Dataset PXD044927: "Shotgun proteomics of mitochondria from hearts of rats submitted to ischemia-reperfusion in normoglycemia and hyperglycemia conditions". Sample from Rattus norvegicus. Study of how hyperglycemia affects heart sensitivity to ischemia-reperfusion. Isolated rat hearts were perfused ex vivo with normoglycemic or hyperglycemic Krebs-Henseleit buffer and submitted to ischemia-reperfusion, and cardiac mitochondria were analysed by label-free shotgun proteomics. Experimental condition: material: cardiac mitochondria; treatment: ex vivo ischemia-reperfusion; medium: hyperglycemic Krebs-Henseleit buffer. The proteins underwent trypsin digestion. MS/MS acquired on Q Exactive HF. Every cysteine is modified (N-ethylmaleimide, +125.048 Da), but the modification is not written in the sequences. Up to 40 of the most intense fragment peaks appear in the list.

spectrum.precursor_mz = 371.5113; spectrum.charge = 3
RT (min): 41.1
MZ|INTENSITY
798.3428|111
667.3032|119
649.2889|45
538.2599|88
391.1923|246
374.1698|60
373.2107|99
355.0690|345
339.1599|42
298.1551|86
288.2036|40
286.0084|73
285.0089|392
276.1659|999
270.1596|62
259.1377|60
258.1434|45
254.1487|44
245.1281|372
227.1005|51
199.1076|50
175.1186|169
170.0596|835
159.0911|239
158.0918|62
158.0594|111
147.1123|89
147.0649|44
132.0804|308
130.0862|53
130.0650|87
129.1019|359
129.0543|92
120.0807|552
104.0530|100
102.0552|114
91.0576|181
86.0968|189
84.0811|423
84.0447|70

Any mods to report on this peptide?
No modifications to list.

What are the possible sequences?
WKMEFDTR
Conf.: 0.99
Also possible: none in contention

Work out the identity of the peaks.
84.04 = Imm-E-H2O | 84.08 = Imm-K-NH3 | 102.06 = Imm-E | 104.05 = Imm-M | 120.08 = Imm-F | 158.09 = b2(2+) | 159.09 = Imm-W | 175.12 = y1 | 259.14 = y2-NH3 | 276.17 = y2 | 298.16 = b2-NH3 | 374.17 = y3-NH3 | 391.19 = y3 | 538.26 = y4 | 649.29 = y5-H2O | 667.30 = y5 | 798.34 = y6

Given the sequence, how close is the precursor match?
theoretical_mz=371.5113; error=0.0 ppm.